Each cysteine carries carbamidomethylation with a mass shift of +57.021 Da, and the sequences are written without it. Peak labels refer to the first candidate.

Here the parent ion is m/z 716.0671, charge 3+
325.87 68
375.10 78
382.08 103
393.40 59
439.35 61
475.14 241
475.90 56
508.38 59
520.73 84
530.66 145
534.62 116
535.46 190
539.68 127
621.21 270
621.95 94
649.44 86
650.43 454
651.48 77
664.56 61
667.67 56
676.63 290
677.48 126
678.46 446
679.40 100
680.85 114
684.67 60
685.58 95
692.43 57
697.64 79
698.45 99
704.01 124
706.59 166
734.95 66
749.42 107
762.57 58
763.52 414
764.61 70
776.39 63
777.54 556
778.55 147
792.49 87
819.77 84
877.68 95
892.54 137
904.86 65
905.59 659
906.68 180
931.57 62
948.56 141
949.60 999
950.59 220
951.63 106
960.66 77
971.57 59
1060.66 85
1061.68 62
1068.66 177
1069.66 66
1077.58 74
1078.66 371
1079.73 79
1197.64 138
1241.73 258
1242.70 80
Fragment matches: 535.46: y4+ | 650.43: y5+ | 325.87: y5++ | 763.52: y6+ | 892.54: y7+ | 949.60: y8+ | 1078.66: y9+ | 1241.73: y10+ | 685.58: y11++ | 734.95: y12++ | 877.68: y15++ | 960.66: y16++ | 393.40: b3+ | 508.38: b4+ | 678.46: b6+ | 777.54: b7+ | 905.59: b8+ | 1068.66: b9+ | 1197.64: b10+ | 692.43: b12++ | 931.57: y8-H2O+ | 1060.66: y9-H2O+ | 676.63: y11-H2O++ | 651.48: y5+ 13C | 679.40: b6+ 13C | 764.61: y6+ 13C | 778.55: b7+ 13C | 906.68: b8+ 13C | 950.59: y8+ 13C | 1061.68: y9-H2O+ 13C | 1069.66: b9+ 13C | 1079.73: y9+ 13C | 1242.70: y10+ 13C
Proposed peptide: IIR(+10.01)DGIVQYEGELDTLK(+8.01)R(+10.01), probability 99%
PTMs: a heavy SILAC label on R3, a heavy SILAC label on K17 and a heavy SILAC label on R18; Chemical formula: C75[13C]18H156N16[15N]10O30; Intensity explained: 68%; Neutral mass: 2145.179 Da

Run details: Taxon: Staphylococcus aureus subsp. aureus str. Newman. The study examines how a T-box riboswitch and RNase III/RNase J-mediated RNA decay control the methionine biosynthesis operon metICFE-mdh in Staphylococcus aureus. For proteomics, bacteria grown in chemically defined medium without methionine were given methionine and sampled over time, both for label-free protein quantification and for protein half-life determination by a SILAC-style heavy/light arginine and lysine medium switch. Enzyme: trypsin. Fragmentation was carried out by CID. Fragments were measured at unit resolution, so match them within 0.5 m/z.